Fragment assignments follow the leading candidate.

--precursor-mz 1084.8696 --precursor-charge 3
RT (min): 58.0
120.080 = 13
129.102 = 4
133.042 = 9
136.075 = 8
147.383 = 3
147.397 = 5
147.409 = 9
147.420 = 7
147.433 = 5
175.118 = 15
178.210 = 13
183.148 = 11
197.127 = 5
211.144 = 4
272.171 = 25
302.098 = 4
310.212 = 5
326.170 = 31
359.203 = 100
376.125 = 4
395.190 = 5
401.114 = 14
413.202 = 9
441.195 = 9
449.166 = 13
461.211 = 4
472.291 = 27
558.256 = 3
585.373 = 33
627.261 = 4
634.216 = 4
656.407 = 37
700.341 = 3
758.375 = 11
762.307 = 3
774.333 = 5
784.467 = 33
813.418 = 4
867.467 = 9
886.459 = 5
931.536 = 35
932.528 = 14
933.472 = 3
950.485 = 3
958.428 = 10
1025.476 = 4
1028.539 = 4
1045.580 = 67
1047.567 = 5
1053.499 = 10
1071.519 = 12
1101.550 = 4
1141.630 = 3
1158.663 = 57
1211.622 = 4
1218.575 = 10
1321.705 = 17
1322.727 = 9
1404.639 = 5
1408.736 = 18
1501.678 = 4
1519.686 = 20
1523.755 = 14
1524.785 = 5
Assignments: y3 = 359.203; y9 = 1045.580; y10 = 1158.663; y6 = 656.407; y8 = 931.536; y7 = 784.467; y5 = 585.373; internal DPL = 326.170; y4 = 472.291; y2 = 272.171; b13 = 1519.686; y12 = 1408.736; y11 = 1321.705; y1 = 175.118; b3-H2O = 401.114; y13 = 1523.755; y8 iso1 = 932.528; immonium F = 120.080; internal FGED = 449.166; b9 = 1071.519; internal PL-CO = 183.148; b10 = 1218.575; b9-H2O = 1053.499; b8 = 958.428; immonium C(cam) = 133.042; internal PLDS = 413.202; internal DPLD = 441.195; y15²⁺ = 867.467; y11 iso1 = 1322.727; immonium Y = 136.075; internal PV = 197.127; b12 = 1404.639; internal PVL = 310.212; internal PL = 211.144; b5 = 634.216; y9-NH3 = 1028.539; internal GED = 302.098; internal NFQA = 461.211; b13-H2O = 1501.678; internal C[+57.0215]SQ = 376.125; y10-NH3 = 1141.630; b6 = 762.307
Candidates:
- EEC[+57.0215]SQKPVLFGEDPLDSYLNFQALISPR	99%
Elemental formula: C145H222N36O47S
Calculated monoisotopic mass: 3251.5809 Da
Backbone bonds with an ion: 20 of 27
Observed mass: 3251.587 Da
Termini: one end was not made by the enzyme
Order not fixed by the main ion series: E1-Q5, P7-V8, G11-E12, P14-L15

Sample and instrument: How were the spectra acquired? On Orbitrap Fusion ETD, using HCD. Material: synthetic peptides.